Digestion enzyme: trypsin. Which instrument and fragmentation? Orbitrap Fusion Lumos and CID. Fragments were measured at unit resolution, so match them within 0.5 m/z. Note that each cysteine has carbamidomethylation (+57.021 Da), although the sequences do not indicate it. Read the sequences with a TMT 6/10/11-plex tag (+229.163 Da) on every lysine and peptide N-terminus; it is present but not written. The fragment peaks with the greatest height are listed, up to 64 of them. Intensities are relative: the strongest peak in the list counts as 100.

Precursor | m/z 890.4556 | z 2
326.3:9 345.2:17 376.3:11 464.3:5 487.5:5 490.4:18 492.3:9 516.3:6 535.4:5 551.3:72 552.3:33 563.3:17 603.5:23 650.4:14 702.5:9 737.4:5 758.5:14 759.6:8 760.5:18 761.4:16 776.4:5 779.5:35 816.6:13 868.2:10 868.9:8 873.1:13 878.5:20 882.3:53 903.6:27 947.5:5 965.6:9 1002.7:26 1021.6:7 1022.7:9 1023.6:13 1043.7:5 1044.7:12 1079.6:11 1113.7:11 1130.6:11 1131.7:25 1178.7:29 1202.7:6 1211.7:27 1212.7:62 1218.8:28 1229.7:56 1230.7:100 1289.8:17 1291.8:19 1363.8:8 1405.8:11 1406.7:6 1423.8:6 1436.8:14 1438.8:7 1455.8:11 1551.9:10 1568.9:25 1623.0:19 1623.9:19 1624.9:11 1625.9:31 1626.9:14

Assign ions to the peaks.
326.3 y3+, 551.3 y5+, 650.4 y6+, 737.4 y7+, 487.5 b2+, 760.5 b4+, 1043.7 b6+, 1130.6 b7+, 1229.7 b8+, 1405.8 y12-NH3+, 1113.7 b7-NH3+, 1211.7 b8-H2O+, 1212.7 b8-NH3+, 1436.8 b10-H2O+, 552.3 y5+ isotope, 1406.7 y12-NH3+ isotope

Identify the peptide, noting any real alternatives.
QEWSPWSVPQIGH (confident)

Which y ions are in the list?
y3, y5, y6 and y7.

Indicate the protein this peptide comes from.
Cytokine receptor-like factor 3 (CRLF3, Q8IUI8), residues 257 to 269.

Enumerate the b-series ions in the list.
b2, b4, b6, b7 and b8.

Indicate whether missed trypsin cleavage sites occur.
Missed sites: 0.